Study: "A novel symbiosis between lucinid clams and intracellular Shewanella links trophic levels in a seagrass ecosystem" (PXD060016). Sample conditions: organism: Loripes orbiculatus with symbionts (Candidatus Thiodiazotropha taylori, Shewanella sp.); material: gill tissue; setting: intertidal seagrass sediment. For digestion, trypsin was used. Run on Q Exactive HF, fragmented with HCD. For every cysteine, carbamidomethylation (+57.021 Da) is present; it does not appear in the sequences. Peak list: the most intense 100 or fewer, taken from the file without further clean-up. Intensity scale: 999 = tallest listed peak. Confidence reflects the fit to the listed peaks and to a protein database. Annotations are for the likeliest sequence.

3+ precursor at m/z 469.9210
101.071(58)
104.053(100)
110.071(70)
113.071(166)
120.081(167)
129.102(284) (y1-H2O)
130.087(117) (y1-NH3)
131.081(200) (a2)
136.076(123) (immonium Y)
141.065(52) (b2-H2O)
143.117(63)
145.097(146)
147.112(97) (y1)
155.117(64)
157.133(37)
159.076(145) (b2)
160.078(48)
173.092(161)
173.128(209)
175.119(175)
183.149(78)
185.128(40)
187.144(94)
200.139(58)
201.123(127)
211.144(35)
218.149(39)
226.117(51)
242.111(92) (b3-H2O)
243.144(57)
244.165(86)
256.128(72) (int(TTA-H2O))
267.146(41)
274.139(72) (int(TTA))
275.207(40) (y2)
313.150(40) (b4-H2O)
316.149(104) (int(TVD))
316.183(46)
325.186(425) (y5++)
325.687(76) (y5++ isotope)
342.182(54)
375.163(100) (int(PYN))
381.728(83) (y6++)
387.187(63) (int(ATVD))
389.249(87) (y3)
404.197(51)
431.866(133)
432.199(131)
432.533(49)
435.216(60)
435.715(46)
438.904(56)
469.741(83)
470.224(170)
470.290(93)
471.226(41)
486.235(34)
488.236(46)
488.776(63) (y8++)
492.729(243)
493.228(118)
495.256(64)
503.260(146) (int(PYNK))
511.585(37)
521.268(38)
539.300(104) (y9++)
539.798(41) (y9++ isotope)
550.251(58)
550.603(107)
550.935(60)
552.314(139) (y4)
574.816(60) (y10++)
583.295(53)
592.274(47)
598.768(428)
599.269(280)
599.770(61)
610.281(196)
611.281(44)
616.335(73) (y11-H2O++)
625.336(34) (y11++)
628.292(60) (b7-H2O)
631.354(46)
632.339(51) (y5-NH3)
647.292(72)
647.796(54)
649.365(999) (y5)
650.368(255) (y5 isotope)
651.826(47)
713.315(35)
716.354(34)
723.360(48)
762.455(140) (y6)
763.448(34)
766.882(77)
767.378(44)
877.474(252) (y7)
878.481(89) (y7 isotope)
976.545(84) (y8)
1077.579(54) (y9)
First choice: GTTATVDIPYNKK, very strong, 99%
Source protein: Lipoprotein (JAZ07_02550, A0A9E4K9Z7); Location: 79-91